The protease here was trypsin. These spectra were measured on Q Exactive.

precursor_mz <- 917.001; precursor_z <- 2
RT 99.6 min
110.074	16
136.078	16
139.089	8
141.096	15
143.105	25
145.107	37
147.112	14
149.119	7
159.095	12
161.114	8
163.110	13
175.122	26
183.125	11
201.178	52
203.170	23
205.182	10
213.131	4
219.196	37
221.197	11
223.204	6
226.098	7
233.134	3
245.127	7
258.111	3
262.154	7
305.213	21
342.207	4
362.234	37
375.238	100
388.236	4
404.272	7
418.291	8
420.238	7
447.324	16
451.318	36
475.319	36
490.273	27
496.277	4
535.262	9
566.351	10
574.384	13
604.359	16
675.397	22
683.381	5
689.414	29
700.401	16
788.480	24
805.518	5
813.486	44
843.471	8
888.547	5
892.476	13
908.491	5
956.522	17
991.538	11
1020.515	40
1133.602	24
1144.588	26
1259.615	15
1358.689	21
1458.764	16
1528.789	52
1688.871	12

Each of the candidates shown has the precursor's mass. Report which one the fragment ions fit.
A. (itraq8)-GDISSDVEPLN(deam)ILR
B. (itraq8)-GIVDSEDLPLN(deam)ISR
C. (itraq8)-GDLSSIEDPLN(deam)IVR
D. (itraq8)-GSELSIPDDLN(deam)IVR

Candidate B. Matched ions (b and y): 2 for A, 15 for B, 3 for C and 2 for D.

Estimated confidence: 0.99
Peaks accounted for:
y1	175.122
y2-NH3	245.127
y2	262.154
cleaved tag	305.213
b1	362.234
y3	375.238
a2	447.324
b2	475.319
b3	574.384
y6-NH3	683.381
b4	689.414
y6	700.401
y7	813.486
p-NH3²⁺	908.491
b7	1020.515
b8	1133.602
y10	1144.588
y11	1259.615
y12	1358.689
b11	1458.764